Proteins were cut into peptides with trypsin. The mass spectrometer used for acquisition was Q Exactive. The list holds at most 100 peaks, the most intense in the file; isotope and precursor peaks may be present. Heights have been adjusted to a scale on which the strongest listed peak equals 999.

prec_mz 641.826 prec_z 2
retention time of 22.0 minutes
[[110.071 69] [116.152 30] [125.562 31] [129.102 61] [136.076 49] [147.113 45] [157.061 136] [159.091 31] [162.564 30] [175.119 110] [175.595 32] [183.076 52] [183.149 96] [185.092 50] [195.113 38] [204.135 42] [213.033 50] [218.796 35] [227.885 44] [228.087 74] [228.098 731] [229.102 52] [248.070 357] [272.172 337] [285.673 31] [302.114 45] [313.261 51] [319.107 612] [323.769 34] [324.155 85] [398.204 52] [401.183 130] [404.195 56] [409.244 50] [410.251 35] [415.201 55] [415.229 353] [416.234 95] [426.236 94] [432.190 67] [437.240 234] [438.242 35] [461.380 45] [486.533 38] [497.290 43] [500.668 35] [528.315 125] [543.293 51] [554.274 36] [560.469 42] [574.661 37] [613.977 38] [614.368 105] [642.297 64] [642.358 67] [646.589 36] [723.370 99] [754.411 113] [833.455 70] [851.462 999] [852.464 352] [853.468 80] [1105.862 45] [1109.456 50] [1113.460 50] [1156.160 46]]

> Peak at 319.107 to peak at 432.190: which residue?
gap=113.083; residue=leucine or isoleucine (L/I); residue mass=113.084

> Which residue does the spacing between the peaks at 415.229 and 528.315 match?
The gap equals 113.086 and corresponds to leucine or isoleucine (L/I), which has a residue mass of 113.084.

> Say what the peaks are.
y8 (851.462) | b3 (319.107) | b2 (248.070) | y4 (415.229) | y8+i (852.464) | int. LPPE (437.240) | y5 (528.315) | y7 (754.411) | y4+i (416.234) | y8²⁺ (426.236) | int. PPE (324.155) | y8+2i (853.468) | y8-H2O (833.455) | b4 (432.190) | y1-H2O (129.102) | a4 (404.195) | y4-NH3 (398.204) | y1 (147.113) | y2 (204.135) | int. PP (195.113) | int. LPPE+i (438.242)

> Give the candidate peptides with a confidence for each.
1) SC(cam)ALPPELPNGK (prob. 99%)

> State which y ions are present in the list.
y1, y2, y4, y5, y7 and y8.